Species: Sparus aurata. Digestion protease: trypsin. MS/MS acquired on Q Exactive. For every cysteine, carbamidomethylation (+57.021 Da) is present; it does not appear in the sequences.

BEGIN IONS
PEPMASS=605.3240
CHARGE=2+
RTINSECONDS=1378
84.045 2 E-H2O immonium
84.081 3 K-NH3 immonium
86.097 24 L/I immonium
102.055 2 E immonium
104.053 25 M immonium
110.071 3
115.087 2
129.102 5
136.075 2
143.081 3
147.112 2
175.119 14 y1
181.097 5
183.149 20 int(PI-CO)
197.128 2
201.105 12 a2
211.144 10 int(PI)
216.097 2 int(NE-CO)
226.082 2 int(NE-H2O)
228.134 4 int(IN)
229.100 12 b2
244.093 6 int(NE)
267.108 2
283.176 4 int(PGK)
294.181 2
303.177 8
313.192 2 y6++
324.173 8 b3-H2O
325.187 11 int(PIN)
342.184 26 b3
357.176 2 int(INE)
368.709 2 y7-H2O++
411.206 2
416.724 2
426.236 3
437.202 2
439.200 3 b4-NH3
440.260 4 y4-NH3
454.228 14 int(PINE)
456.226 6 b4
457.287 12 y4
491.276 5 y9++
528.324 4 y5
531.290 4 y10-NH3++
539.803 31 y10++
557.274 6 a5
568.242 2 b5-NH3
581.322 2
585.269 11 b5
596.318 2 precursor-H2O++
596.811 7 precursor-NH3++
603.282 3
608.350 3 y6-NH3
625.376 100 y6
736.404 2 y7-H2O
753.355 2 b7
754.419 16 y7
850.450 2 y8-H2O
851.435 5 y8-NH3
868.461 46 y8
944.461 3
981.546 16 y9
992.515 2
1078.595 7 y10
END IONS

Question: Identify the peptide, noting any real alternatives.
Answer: MPINEPAPGKR
Confidence: 0.99

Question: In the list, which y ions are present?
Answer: y1, y4, y5, y6, y7, y8, y9 and y10.

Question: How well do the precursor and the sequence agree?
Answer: theoretical_mz=605.3241; error=-0.1 ppm.